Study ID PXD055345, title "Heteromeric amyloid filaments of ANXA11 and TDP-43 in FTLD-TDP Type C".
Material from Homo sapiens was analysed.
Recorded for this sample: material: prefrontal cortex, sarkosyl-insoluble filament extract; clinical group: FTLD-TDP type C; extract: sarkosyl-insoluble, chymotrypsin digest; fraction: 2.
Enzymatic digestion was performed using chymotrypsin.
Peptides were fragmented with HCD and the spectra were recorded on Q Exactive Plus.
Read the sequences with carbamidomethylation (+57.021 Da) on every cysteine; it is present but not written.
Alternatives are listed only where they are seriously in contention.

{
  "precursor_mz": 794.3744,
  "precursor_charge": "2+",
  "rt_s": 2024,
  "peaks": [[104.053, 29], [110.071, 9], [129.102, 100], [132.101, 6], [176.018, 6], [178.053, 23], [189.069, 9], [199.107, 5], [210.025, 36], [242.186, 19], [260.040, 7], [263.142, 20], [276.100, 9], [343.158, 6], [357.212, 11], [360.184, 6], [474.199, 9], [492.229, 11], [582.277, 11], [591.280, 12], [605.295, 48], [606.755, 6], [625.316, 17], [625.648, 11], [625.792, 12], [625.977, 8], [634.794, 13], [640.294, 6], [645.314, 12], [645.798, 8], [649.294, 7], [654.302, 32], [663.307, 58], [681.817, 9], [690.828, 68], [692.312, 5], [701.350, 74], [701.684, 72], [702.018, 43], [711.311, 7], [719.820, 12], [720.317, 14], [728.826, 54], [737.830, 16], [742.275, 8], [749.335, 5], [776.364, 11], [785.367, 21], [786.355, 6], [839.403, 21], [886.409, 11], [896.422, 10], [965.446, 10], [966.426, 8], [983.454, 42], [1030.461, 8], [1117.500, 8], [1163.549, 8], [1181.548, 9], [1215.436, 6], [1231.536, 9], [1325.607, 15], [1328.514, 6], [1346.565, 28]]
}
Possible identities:
1. LKDNSGSHGSPTSGML, probability 0.99
Error: -1.0 ppm
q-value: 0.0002
Measured neutral mass: 1586.734 Da
Annotated peaks: 104.053 [Imm-M], 110.071 [Imm-H], 132.101 [y1], 189.069 [internal-GM], 199.107 [internal-PT], 242.186 [b2], 263.142 [y2], 276.100 [internal-SGM], 343.158 [internal-GSPT], 357.212 [b3], 474.199 [internal-PTSGM], 492.229 [b10++], 582.277 [b12-H2O++], 591.280 [b12++], 605.295 [y6], 625.792 [b13-H2O++], 634.794 [b13++], 654.302 [b14-H2O++], 663.307 [b14++], 719.820 [b15-H2O++], 720.317 [b15-NH3++], 728.826 [b15++], 737.830 [y15++], 785.367 [precursor-H2O++], 839.403 [b8], 886.409 [y9], 896.422 [b9], 965.446 [b10-H2O], 966.426 [b10-NH3], 983.454 [b10], 1030.461 [y11], 1117.500 [y12], 1163.549 [b12-H2O], 1181.548 [b12], 1231.536 [y13], 1325.607 [b14], 1346.565 [y14]